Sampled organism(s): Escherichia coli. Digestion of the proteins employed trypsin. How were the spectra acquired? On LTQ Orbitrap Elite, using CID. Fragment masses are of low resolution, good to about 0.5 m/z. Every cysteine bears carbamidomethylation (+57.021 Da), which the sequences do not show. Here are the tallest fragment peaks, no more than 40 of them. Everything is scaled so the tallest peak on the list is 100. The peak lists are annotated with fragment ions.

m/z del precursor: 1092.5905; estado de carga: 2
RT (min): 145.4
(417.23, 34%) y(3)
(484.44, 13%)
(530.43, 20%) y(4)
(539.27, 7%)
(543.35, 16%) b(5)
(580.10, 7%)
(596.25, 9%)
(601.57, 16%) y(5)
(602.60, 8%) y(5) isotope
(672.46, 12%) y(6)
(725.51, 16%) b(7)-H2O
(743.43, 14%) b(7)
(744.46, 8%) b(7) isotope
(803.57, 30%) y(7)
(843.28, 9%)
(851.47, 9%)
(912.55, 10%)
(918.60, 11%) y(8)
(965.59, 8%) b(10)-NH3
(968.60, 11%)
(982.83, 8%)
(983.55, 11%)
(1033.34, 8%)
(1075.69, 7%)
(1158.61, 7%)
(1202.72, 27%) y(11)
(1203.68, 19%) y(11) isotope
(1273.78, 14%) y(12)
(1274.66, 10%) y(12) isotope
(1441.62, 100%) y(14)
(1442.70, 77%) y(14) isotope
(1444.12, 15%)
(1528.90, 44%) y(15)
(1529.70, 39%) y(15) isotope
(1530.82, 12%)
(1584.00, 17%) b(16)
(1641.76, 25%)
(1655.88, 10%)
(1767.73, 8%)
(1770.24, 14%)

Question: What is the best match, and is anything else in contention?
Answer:
1) IAMVQLSPAALGNDMAAIELR	almost certain, 99%

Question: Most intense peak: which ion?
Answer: m/z 1441.62 is due to y(14), that is, the last 14 residues (PAALGNDMAAIELR), charge 1+.

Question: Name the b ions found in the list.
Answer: b5, b7 and b16.